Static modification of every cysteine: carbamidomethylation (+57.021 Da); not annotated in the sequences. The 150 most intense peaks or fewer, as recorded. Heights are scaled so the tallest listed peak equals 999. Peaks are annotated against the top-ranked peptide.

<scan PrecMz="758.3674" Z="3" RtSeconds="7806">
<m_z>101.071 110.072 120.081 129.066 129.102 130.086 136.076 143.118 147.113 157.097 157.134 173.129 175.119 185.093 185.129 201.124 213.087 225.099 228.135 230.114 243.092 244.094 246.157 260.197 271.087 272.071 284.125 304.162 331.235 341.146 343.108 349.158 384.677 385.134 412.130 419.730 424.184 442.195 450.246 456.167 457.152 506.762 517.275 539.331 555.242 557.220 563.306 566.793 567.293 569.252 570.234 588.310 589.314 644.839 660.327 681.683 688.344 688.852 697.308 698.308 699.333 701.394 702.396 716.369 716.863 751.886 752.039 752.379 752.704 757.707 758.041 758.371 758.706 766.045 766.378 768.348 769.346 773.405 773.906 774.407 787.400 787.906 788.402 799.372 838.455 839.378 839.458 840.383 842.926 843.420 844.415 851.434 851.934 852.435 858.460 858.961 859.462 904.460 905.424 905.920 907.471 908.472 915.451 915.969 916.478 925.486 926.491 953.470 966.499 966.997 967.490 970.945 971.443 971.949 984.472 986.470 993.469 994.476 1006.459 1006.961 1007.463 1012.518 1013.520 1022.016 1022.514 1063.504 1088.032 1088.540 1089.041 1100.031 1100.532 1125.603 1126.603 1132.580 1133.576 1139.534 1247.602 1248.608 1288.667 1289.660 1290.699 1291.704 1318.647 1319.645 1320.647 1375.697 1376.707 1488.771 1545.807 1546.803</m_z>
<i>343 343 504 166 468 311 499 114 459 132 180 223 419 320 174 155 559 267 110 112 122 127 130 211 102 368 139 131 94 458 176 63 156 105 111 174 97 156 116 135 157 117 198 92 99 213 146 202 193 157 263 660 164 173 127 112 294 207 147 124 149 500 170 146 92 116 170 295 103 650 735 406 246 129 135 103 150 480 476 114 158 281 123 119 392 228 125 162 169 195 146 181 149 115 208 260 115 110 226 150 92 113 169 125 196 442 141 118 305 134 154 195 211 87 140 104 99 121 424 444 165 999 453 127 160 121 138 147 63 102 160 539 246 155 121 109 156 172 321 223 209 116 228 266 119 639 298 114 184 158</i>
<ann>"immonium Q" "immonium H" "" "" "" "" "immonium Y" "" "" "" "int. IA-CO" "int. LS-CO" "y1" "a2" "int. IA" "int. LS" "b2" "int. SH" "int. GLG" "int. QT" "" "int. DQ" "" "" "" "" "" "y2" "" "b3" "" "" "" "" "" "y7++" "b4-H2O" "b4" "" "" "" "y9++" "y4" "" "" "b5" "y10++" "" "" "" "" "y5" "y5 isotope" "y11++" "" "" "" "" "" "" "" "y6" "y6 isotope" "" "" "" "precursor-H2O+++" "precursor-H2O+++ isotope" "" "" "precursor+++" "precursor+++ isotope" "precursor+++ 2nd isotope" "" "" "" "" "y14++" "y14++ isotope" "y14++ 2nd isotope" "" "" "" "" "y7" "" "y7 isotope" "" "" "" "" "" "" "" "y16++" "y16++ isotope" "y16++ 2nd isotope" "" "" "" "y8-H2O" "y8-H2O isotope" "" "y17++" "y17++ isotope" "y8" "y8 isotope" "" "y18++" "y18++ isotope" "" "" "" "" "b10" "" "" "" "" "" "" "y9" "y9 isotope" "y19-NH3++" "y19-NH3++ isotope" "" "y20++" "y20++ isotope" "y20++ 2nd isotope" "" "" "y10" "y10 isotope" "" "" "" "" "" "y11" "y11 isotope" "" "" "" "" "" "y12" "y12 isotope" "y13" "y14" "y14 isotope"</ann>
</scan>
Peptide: PDQTDGLGLSYLSSHIANVER selected as M+1
Estimated confidence: probable, 90%
Mods: none
Chemical formula: C97H154N28O35
Theoretical neutral mass: 2271.1131 Da
Backbone bonds with an ion: 18 of 20
Protein match: Gelsolin (GSN, P06396)
Residues: 399-419
Organism: Homo sapiens
Observed mass: 2272.080 Da (M+1 peak)
Order not fixed by the main ion series: G6-L7, N18-V19

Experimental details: The sample originates from Homo sapiens. The sample: material: stimulated saliva; extract: LysC and trypsin digest; method: nano-LC C18 reversed phase, Q Exactive HF, top12 DDA HCD. Tandem mass spectra were obtained by HCD.